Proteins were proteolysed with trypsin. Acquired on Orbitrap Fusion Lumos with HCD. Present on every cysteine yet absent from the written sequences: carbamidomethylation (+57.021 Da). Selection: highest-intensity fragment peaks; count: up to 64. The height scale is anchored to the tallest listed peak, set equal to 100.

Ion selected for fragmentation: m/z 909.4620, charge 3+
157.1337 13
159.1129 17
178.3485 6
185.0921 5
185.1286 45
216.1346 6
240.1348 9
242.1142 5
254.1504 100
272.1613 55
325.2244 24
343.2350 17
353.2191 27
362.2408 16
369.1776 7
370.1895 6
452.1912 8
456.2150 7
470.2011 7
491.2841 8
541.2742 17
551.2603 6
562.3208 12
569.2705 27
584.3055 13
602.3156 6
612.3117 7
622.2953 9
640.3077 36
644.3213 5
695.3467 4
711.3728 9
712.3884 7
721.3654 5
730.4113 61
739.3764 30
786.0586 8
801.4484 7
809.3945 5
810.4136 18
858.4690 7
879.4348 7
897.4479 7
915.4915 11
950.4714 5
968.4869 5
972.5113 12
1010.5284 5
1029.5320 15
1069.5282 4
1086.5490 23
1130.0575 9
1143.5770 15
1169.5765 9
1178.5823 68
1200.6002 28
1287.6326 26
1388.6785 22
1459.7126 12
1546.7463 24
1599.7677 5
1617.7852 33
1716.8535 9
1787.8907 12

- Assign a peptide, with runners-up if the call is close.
  LASVPSGGGGGVAVASATSGGGGGGGAPAAESKK, 0.99

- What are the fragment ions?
  362.2408 = y3; 491.2841 = y4; 562.3208 = y5; 730.4113 = y7; 801.4484 = y8; 858.4690 = y9; 915.4915 = y10; 972.5113 = y11; 1029.5320 = y12; 1086.5490 = y13; 1143.5770 = y14; 1200.6002 = y15; 1287.6326 = y16; 644.3213 = y16^2; 1388.6785 = y17; 1459.7126 = y18; 1546.7463 = y19; 1617.7852 = y20; 809.3945 = y20^2; 1716.8535 = y21; 1787.8907 = y22; 1130.0575 = y29^2; 1178.5823 = y30^2; 185.1286 = b2; 272.1613 = b3; 1010.5284 = b13; 1069.5282 = y13-17; 1599.7677 = y20-18; 1169.5765 = y30-18^2; 254.1504 = b3-18; 353.2191 = b4-18; 157.1337 = a2; 185.0921 = int(PS); 216.1346 = int(SK); 240.1348 = int(APA); 242.1142 = int(PSG); 369.1776 = int(PAAE); 584.3055 = int(PAAESK)

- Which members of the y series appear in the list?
  y3, y4, y5, y7, y8, y9, y10, y11, y12, y13, y14, y15, y16, y17, y18, y19, y20, y21, y22, y29 and y30.

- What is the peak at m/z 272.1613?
  Ion: b3. m/z: 272.1613. Corresponds to the first 3 residues (LAS), charge 1+.

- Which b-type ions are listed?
  b2, b3 and b13.

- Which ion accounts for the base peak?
  Ion b3-18 is the peak at m/z 254.1504: the first 3 residues (LAS), charge 1+ after loss of water.